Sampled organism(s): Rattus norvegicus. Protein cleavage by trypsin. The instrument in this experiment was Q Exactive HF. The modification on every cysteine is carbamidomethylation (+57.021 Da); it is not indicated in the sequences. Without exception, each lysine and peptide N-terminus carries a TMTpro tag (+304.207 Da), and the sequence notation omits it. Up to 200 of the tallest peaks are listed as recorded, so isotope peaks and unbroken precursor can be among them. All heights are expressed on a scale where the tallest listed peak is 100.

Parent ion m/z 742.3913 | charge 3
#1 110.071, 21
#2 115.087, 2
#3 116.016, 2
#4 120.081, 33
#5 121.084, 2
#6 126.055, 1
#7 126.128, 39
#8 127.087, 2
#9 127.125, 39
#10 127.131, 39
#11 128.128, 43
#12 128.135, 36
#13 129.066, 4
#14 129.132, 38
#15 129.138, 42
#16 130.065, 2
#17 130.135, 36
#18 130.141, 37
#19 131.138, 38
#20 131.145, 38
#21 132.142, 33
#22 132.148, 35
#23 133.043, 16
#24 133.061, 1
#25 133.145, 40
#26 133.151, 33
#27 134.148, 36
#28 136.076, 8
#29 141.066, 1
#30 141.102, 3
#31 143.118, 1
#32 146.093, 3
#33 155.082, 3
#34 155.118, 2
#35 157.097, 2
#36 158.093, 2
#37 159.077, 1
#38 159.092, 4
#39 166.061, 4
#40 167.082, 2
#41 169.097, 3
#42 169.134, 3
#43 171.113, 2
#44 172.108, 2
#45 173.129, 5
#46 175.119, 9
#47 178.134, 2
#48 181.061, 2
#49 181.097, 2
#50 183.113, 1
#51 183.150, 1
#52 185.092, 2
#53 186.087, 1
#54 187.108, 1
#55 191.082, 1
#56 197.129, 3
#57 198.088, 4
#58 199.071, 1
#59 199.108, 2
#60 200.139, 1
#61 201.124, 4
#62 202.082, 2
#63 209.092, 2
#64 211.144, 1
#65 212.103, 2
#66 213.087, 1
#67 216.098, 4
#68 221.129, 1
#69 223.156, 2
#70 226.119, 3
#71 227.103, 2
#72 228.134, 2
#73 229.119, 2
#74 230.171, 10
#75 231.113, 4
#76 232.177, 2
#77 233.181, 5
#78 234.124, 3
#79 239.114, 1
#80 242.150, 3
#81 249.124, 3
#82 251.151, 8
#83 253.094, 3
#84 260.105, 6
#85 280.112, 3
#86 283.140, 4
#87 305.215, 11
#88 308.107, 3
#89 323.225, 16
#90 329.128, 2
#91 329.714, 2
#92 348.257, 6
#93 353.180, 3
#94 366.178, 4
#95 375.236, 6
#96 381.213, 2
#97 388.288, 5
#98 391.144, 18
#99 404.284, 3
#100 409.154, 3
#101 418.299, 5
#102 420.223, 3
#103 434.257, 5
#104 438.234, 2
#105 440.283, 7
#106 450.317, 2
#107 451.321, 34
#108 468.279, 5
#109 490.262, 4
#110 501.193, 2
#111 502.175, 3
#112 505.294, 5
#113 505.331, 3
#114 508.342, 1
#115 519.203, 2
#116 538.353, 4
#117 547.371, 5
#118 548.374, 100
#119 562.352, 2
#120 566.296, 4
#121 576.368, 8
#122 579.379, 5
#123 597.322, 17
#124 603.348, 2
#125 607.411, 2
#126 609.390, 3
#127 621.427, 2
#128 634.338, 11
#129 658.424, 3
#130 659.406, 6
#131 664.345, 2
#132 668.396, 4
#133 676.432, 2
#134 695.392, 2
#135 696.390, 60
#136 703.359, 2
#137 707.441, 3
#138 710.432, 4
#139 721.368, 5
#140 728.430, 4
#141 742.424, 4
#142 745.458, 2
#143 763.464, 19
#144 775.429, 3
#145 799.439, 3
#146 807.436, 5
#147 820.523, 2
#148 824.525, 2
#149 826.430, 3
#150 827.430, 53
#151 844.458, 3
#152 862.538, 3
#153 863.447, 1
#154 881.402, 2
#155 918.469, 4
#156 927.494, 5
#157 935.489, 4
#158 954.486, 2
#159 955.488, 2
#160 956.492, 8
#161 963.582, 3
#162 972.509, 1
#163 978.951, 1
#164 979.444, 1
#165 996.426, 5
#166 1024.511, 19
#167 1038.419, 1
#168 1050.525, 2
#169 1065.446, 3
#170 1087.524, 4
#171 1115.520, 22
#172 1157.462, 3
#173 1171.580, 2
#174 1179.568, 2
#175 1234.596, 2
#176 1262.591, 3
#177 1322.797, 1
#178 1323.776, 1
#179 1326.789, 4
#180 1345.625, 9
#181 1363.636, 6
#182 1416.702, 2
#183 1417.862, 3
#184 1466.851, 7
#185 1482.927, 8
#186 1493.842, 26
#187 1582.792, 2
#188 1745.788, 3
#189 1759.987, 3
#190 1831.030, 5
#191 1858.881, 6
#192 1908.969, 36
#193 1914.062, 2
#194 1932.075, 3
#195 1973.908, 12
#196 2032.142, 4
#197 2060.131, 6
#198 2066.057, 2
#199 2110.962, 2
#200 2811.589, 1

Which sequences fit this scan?
YEVMQCFTVSQPK
Certainty: confident

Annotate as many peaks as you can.
y2 = 548.374; b3 = 696.390; b4 = 827.430; reporter ion = 128.128; reporter ion = 129.138; reporter ion = 133.145; reporter ion = 126.128; reporter ion = 127.125; reporter ion = 127.131; reporter ion = 131.138; reporter ion = 131.145; reporter ion = 129.132; reporter ion = 130.141; reporter ion = 128.135; reporter ion = 134.148; reporter ion = 130.135; reporter ion = 132.148; y1 = 451.321; imm(F) = 120.081; reporter ion = 132.142; reporter ion = 133.151; b6 = 1115.520; y4 = 763.464; internal CFT-H2O = 391.144; b2 = 597.322; imm(C(cam)) = 133.043; whole tag = 305.215; b8-H2O = 1345.625; imm(Y) = 136.076; a1 = 440.283; y3-NH3 = 659.406; internal MQ = 260.105; b8 = 1363.636; b1 = 468.279; a5 = 927.494; internal TV-CO = 173.129; internal TV = 201.124; internal SQ-H2O = 198.088; a6 = 1087.524; a3 = 668.396; internal SQ = 216.098; internal FT-H2O = 231.113; internal VS-H2O = 169.097; internal CF-CO = 280.112; y3-H2O = 658.424; b7 = 1262.591; y5 = 862.538; y6 = 963.582; internal CFT = 409.154; internal QP = 226.119; internal CF = 308.107; a4 = 799.439; internal FT = 249.124; internal VMQC = 519.203; imm(F) iso1 = 121.084; b5 = 955.488; y4-H2O = 745.458; y3 = 676.432; a7 = 1234.596; internal EV = 229.119; internal TV-H2O = 183.113; internal VS = 187.108; internal FT-CO = 221.129

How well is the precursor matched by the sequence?
Theoretical m/z 742.3912; mass error +0.1 ppm.

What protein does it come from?
Nuclear receptor coactivator (Ncoa1, A0A8I6GLM3), residues 218 to 230; it is shared, with other genes numbering 1.